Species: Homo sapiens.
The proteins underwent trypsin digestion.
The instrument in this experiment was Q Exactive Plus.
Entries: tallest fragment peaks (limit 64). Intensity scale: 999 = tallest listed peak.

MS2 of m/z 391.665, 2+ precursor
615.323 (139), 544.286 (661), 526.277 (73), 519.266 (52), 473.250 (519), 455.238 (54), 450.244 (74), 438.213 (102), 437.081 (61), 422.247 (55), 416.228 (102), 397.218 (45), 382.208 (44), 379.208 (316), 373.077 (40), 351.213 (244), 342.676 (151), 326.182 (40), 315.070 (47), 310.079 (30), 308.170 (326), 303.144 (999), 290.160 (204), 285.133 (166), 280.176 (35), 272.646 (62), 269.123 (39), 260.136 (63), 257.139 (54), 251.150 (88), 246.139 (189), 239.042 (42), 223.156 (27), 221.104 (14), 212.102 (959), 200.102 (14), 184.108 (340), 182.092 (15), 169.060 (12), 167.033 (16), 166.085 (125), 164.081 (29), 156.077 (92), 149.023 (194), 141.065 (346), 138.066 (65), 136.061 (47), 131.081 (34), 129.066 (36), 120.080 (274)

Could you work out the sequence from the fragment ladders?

With a charge of 2+, the precursor at m/z 391.665 amounts to 781.315 Da as a neutral molecule.

The y series is read from the C-terminus and starts from water plus a proton (19.018):
y1 166.085: +147.067 = F
y2 303.144: +137.059 = H
y3 416.228: +113.084 = L/I
y4 473.250: +57.022 = G
y5 544.286: +71.036 = A
y6 615.323: +71.037 = A
Interval from the last y ion to the full peptide (MH+): 167.00 = S(+79.97)

Series: b; read from: N-terminus; start: a proton (1.007):
b? 239.042: +238.035 = residues left unassigned
b? 310.079: +71.037 = A

The match is the peptide S[Phospho]AAGLHF. Its calculated mass is 781.316 Da. The masses do not tell L from I, so that choice is not read from the ladders.

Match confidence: high, 99%
Peaks accounted for: 166.085 y1, 303.144 y2, 416.228 y3, 473.250 y4, 544.286 y5, 272.646 y5 2+, 615.323 y6, 239.042 b2, 310.079 b3, 285.133 y2-H2O, 455.238 y4-H2O, 141.065 b2-H3PO4, 212.102 b3-H3PO4, 269.123 b4-H3PO4, 382.208 b5-H3PO4, 519.266 b6-H3PO4, 260.136 b6-H3PO4 2+, 342.676 prec-H3PO4 2+, 129.066 internal AG, 200.102 internal AAG, 223.156 internal LH-CO, 251.150 internal LH, 308.170 internal GLH, 379.208 internal AGLH, 120.080 F immonium